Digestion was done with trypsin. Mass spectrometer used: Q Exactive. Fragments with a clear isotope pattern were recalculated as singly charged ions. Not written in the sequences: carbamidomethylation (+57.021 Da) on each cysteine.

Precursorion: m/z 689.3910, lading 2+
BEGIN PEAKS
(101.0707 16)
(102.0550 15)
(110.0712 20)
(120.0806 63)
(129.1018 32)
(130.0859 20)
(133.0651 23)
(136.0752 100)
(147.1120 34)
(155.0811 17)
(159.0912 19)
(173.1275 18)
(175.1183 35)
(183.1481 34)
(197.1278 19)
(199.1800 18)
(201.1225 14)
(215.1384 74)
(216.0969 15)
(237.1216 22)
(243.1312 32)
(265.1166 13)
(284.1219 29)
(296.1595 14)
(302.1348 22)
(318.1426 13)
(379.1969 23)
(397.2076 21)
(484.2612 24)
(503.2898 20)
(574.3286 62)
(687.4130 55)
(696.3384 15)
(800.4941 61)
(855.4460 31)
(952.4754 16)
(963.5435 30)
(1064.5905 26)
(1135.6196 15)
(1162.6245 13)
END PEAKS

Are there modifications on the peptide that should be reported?
Modifications to report: none.

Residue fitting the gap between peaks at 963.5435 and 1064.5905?
A residue mass of 101.0477, that of threonine (T), matches the observed gap of 101.0470.

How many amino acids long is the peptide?
Residues: 12.

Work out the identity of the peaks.
136.0752 imm(Y) | 215.1384 a2 | 574.3286 y5 | 800.4941 y7 | 687.4130 y6 | 175.1183 y1 | 243.1312 b2 | 963.5435 y8 | 1064.5905 y9 | 237.1216 int TY-CO | 397.2076 b4-H2O | 503.2898 y4 | 101.0707 imm(Q) | 216.0969 int SQ | 1135.6196 y10 | 102.0550 a1 | 296.1595 b3-H2O | 265.1166 int TY

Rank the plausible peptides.
ELATYLIASQIR
Estimated probability: 99%

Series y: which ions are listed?
y1, y4, y5, y6, y7, y8, y9 and y10.

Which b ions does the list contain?
b2.